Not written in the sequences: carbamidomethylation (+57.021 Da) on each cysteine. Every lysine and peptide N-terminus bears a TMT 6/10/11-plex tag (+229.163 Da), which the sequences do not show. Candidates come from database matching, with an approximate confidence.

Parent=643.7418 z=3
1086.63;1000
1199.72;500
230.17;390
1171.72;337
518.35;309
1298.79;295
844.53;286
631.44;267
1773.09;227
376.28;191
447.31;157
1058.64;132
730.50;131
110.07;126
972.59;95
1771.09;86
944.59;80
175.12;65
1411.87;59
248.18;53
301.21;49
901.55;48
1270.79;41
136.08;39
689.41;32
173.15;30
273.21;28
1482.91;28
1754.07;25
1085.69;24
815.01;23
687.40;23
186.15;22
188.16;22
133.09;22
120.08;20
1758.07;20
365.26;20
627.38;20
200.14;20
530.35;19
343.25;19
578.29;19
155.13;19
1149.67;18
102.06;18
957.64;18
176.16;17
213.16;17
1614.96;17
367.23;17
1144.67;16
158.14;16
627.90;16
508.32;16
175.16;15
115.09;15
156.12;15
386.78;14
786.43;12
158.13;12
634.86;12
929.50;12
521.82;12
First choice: AAKDGANIVIAAK [99%]
Formula: C78[13C]12H156N19[15N]3O23 | Mass error: +0.4 ppm | Backbone bonds with an ion: 11 of 12 | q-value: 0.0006 | Protein match: Hydroxysteroid dehydrogenase-like protein 2 (HSDL2, Q6YN16) | Residues: 30-42 | Organism: Homo sapiens | Precursor neutral mass: 1928.204 Da | Order not shown by the fragments: A2-K3
What each peak is:
1086.63;1000 "b7"
1199.72;500 "b8"
230.17;390 "tag ion"
1171.72;337 "a8"
518.35;309 "y3"
1298.79;295 "b9"
844.53;286 "b4"
631.44;267 "y4"
1773.09;227 "unassigned"
376.28;191 "y1"
447.31;157 "y2"
1058.64;132 "a7"
730.50;131 "y5"
110.07;126 "unassigned"
972.59;95 "b6"
1771.09;86 "unassigned"
944.59;80 "a6"
175.12;65 "unassigned"
1411.87;59 "b10"
248.18;53 "unassigned"
301.21;49 "b1"
901.55;48 "b5"
1270.79;41 "a9"
136.08;39 "unassigned"
689.41;32 "unassigned"
173.15;30 "unassigned"
273.21;28 "a1"
1482.91;28 "b11"
1754.07;25 "unassigned"
1085.69;24 "y9"
815.01;23 "y12 2+"
687.40;23 "unassigned"
186.15;22 "unassigned"
188.16;22 "unassigned"
133.09;22 "unassigned"
120.08;20 "unassigned"
1758.07;20 "unassigned"
365.26;20 "b3 2+"
627.38;20 "unassigned"
200.14;20 "unassigned"
530.35;19 "unassigned"
343.25;19 "unassigned"
578.29;19 "unassigned"
155.13;19 "unassigned"
1149.67;18 "unassigned"
102.06;18 "unassigned"
957.64;18 "y7"
176.16;17 "unassigned"
213.16;17 "internal IV"
1614.96;17 "unassigned"
367.23;17 "unassigned"
1144.67;16 "unassigned"
158.14;16 "unassigned"
627.90;16 "unassigned"
508.32;16 "unassigned"
175.16;15 "unassigned"
115.09;15 "unassigned"
156.12;15 "unassigned"
386.78;14 "unassigned"
786.43;12 "unassigned"
158.13;12 "unassigned"
634.86;12 "unassigned"
929.50;12 "unassigned"
521.82;12 "unassigned"

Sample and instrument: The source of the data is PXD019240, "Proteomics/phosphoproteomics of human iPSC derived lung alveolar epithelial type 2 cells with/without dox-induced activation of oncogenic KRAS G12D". The analysed material came from Homo sapiens. Proteolysis: trypsin. Instrument used: Q Exactive HF-X. Fragments with a clear isotope pattern were recalculated as singly charged ions.